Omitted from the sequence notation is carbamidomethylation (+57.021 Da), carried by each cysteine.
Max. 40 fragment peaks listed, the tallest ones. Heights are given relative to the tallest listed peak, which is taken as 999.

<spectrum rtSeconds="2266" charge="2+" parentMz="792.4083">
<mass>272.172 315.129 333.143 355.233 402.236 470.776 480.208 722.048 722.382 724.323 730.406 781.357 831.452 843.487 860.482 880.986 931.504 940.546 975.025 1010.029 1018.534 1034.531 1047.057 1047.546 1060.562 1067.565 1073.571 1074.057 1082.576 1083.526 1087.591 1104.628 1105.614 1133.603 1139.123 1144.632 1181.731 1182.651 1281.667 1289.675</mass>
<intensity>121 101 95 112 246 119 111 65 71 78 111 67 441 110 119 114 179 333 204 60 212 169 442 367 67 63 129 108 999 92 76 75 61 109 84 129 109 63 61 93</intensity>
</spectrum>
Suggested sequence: QLILATYGPFFGAGE
Posterior probability: 0.75
Not ruled out: another sequence or form 0.25
Measured neutral mass: 1582.802 Da
Ion assignments: b8 (860.482), b3 (355.233), y5 (480.208), y4-H2O (315.129), y4 (333.143), y7 (724.323), b10-NH3 (1087.591), b10 (1104.628), y8 (781.357)

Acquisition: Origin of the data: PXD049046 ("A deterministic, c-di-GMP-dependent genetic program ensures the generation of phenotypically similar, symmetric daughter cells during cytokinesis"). The specimen is from Myxococcus xanthus. The sample was digested using trypsin. Instrument: Orbitrap Exploris 480 (fragmentation by HCD).